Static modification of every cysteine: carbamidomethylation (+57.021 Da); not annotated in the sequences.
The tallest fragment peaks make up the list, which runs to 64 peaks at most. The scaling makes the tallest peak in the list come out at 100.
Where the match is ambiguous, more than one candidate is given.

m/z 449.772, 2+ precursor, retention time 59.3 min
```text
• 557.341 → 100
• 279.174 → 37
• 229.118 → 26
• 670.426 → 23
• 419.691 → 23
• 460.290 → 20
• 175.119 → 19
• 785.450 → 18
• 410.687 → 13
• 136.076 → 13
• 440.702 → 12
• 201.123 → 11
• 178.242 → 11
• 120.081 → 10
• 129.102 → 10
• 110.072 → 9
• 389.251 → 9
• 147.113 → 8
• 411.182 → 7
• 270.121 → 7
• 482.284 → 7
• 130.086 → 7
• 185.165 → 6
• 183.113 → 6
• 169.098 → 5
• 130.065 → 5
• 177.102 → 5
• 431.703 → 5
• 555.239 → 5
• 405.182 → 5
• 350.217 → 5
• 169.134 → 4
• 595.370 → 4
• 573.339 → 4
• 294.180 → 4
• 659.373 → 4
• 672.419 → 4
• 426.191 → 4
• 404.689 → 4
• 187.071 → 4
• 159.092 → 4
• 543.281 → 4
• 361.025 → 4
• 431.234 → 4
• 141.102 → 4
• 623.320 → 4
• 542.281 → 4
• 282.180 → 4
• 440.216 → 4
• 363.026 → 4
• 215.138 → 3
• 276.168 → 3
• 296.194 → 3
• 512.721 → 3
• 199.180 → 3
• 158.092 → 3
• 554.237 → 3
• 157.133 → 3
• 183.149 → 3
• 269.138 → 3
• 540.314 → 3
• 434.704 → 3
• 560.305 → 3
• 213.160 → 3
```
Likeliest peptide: LDLPAITR, 99%
Modified residues: none
Formula: C40H71N11O12
Share of listed intensity explained: 51%
Bonds covered: 7 of 7
Measured neutral mass: 897.529 Da
Residues whose order the peaks leave open: none
Peak labels:
int PA-CO 141.102
y1-NH3+ 158.092
int PA 169.098
y1+ 175.119
a2+ 201.123
int IT 215.138
b2+ 229.118
y2+ 276.168
y5++ 279.174
int LPA 282.180
y3+ 389.251
y4+ 460.290
y5-NH3+ 540.314
y5+ 557.341
y6+ 670.426
y7+ 785.450

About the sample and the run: Sample species: Moorella thermoacetica ATCC 39073. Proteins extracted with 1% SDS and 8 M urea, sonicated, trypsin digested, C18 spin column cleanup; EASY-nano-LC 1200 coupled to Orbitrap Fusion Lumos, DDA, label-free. Conditions of this sample: strain: ATCC 39073. The proteins were cleaved with trypsin. Mass spectrometer Orbitrap Fusion Lumos, fragmentation HCD.